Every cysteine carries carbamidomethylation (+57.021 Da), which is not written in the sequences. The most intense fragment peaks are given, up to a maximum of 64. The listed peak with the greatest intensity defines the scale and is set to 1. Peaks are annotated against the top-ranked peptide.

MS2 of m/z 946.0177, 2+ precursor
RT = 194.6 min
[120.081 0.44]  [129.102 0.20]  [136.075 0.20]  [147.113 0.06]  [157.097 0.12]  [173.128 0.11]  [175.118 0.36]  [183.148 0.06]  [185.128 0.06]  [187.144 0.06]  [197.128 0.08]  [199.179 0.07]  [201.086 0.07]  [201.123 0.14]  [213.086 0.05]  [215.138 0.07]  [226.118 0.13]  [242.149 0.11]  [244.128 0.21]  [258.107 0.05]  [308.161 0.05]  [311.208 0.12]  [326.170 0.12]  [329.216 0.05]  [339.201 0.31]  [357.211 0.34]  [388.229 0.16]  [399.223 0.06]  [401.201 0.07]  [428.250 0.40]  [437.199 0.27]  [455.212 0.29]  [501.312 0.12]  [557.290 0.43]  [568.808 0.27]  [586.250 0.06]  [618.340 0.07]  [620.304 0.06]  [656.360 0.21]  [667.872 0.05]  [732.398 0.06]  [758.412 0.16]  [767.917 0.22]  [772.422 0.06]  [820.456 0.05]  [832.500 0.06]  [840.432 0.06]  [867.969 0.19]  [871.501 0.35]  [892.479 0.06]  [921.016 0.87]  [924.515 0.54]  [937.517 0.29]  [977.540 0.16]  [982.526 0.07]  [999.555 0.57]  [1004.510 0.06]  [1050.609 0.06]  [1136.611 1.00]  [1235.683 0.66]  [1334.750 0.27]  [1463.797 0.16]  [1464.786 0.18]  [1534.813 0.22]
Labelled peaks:
m/z 175.12: y1 +R
m/z 388.23: y4 +AAA
m/z 501.31: y5 +I
m/z 758.41: y7 +QE
m/z 871.50: y8 +L
m/z 999.56: y9 +Q
m/z 1136.61: y10 +H
m/z 568.81: y10(2+)
m/z 1235.68: y11 +V
m/z 618.34: y11(2+)
m/z 1334.75: y12 +V
m/z 667.87: y12(2+)
m/z 1463.80: y13 +E
m/z 732.40: y13(2+)
m/z 1534.81: y14 +A
m/z 767.92: y14(2+)
m/z 867.97: y16(2+) +SI
m/z 157.10: b1 +[Carbamyl]-L
m/z 244.13: b2 +S
m/z 357.21: b3 +I
m/z 428.25: b4 +A
m/z 557.29: b5 +E
m/z 656.36: b6 +V
m/z 892.48: b8 +VH
m/z 982.53: y9-17
m/z 226.12: b2-18
m/z 339.20: b3-18
m/z 129.10: a1
m/z 329.22: a3
m/z 937.52: p-17(2+)
m/z 173.13: internal SI-28
m/z 185.13: internal IA
m/z 201.09: internal AE
m/z 201.12: internal SI
m/z 242.15: internal QL
m/z 258.11: internal QE
m/z 399.22: internal AEVV
m/z 401.20: internal SIAE
Call: [Carbamyl]-LSIAEVVHQLQEIAAAR
Assignment confidence: 0.99
Elemental formula: C82H139N25O26 | Theoretical neutral mass: 1890.0323 Da | Error: -6.1 ppm | Intensity explained: 67% | Cleavages seen: 13 of 16 | Protein: Cyclin-G-associated kinase (GAK, O14976) | Protein's organism: Homo sapiens | Neutral mass: 1890.021 Da

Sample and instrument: The sample material stems from Homo sapiens. The sample: run type: fraction series; strain: HEK293; material: cells; dose: 1 mg peptide; fraction: 02. The protease here was trypsin. Tandem mass spectra were obtained by HCD.